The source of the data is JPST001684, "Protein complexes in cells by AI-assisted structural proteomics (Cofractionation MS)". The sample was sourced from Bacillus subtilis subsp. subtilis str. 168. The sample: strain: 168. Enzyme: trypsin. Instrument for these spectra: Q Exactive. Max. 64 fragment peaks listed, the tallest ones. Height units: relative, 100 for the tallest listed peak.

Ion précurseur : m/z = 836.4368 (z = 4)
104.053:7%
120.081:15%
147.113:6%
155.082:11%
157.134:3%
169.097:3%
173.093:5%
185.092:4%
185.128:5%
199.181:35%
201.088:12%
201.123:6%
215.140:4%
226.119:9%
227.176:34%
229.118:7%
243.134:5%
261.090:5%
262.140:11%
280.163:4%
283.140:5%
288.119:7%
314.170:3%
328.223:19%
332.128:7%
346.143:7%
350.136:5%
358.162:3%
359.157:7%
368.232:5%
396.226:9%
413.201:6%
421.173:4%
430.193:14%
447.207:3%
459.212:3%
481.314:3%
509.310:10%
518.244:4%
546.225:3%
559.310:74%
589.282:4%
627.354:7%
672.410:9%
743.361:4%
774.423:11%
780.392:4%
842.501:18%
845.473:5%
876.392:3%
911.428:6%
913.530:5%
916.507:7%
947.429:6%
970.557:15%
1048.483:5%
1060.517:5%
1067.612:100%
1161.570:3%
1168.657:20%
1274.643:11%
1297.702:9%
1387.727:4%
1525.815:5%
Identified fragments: y(11) (1067.612); y(5) (559.310); a(2) (199.181); b(2) (227.176); y(12) (1168.657); b(3) (328.223); y(8) (842.501); immonium F (120.081); y(10) (970.557); int AE (201.088); int PG (155.082); b(7) (774.423); b(13) (1274.643); y(2) (262.140); int PGAGLL (509.310); int PGA (226.119); int PGAGL (396.226); y(13) (1297.702); int MVD (346.143); int AEM (332.128); b(6) (627.354); int TAD (288.119); immonium M (104.053); int DL (229.118); int ATAD (359.157); int PSID (413.201); int SI (201.123); y(1) (147.113); int PGAG (283.140); y(9) (913.530); int AT (173.093); int AI (185.128); int LE (243.134); int EM (261.090); y(15) (1525.815); b(14) (1387.727); int IT (215.140); int PAMFA (518.244); int PS (185.092); int PAMFAA (589.282); int DLET (459.212); int PA (169.097); int DLE (358.162); int AI-CO (157.134); int IAE (314.170); int PAMF (447.207)
Proposed peptide: IITPAMFAATADAIAEMVDLETPGAGLLPSIDK [firm, 99%]
Modified residues: none
Calculated mass: 3341.7139 Da
Precursor error: +1.3 ppm
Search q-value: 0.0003